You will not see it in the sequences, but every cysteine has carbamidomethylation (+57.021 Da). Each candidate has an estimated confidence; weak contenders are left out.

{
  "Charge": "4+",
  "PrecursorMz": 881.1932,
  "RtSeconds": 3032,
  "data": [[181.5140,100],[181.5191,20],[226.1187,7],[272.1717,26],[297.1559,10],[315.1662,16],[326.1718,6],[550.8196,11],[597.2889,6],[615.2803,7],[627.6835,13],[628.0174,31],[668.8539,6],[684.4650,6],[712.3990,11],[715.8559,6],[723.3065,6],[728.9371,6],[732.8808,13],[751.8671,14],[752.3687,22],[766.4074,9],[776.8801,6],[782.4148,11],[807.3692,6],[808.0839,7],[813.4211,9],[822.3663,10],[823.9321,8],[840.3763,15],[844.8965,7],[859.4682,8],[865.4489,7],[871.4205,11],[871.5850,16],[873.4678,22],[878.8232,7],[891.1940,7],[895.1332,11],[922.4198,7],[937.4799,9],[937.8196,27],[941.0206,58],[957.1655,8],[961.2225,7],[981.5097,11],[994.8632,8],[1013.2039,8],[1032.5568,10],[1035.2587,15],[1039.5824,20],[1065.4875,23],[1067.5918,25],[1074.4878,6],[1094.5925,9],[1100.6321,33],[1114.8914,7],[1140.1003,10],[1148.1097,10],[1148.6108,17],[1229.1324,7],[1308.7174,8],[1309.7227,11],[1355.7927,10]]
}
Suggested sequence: TPDLSYYPQYCGPVPEAEVAALPHVLHLASAR
Est. probability: 60%
Not ruled out: another sequence or form - 40%
Measured neutral mass: 3520.744 Da
Ions assigned: 1100.6321 -> y10, 550.8196 -> y10(2+), 1355.7927 -> y13, 941.0206 -> y18(2+), 627.6835 -> y18(3+), 1067.5918 -> y21(2+), 1229.1324 -> y23(2+), 840.3763 -> b7, 1065.4875 -> b9, 822.3663 -> b7-18, 326.1718 -> int(PDL), 597.2889 -> int(PEAEVA)

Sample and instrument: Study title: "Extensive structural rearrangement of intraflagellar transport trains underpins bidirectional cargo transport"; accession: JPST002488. Taxonomy: Chlamydomonas reinhardtii. Experimental condition: strain: CC-4422 (dhc1b-3, mt+); genotype: dhc1b-3 temperature-sensitive dynein-2 heavy chain mutant; material: cilia; treatment: 34 °C for 10 hours, in situ DSSO cross-linking; medium: Tris-acetate-phosphate (TAP); extract: DSSO cross-linked peptides, size exclusion chromatography fraction; fraction: SEC B2. Protease: trypsin. The mass spectrometer was Orbitrap Eclipse.